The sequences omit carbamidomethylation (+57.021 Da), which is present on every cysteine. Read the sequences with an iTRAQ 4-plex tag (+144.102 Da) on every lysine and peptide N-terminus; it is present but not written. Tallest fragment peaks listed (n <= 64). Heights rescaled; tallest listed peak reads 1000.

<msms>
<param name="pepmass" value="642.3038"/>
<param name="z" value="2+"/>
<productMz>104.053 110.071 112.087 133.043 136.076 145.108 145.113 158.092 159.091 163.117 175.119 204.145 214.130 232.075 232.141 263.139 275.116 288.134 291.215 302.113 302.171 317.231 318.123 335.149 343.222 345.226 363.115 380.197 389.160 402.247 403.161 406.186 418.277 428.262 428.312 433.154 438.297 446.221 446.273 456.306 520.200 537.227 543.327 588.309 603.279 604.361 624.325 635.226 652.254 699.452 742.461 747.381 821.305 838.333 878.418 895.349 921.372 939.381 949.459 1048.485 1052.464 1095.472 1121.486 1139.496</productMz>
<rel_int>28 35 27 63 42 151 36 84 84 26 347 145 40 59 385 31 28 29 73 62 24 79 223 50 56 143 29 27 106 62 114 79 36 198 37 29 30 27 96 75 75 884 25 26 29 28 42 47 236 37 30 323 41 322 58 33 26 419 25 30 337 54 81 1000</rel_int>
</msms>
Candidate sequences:
1. SLTWDMACR (prob. 0.99)
Modifications: only the fixed ones
Elemental formula: C51[13C]3H86N15[15N]O16S2
Precursor mass error: +0.8 ppm
Explained intensity: 72%
Bond coverage: 8 of 8
Stretches of unproven order: none
Ions assigned:
* 537.227 = y4
* 939.381 = y7
* 232.141 = b1
* 175.119 = y1
* 1052.464 = y8
* 747.381 = b5
* 838.333 = y6
* 652.254 = y5
* 318.123 = y2-17
* 428.262 = b3-18
* 145.108 = tag ion
* 204.145 = a1
* 345.226 = b2
* 403.161 = internal TWD
* 389.160 = y3-17
* 446.273 = b3
* 159.091 = Imm-W
* 158.092 = y1-17
* 317.231 = a2
* 406.186 = y3
* 520.200 = y4-17
* 133.043 = Imm-C(cam)
* 302.113 = internal WD
* 232.075 = internal AC
* 878.418 = b6
* 335.149 = y2
* 635.226 = y5-17
* 821.305 = y6-17
* 418.277 = a3
* 433.154 = internal WDM
* 288.134 = internal TW
* 363.115 = internal MAC
* 104.053 = Imm-M
* 112.087 = Imm-R-17
* 921.372 = y7-18
* 949.459 = b7

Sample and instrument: The biological source of the sample is Mus musculus. Sample details: material: sperm; itraq mix: Cmtm4 knockout and wild type. Cleaved with trypsin. Instrument | Q Exactive.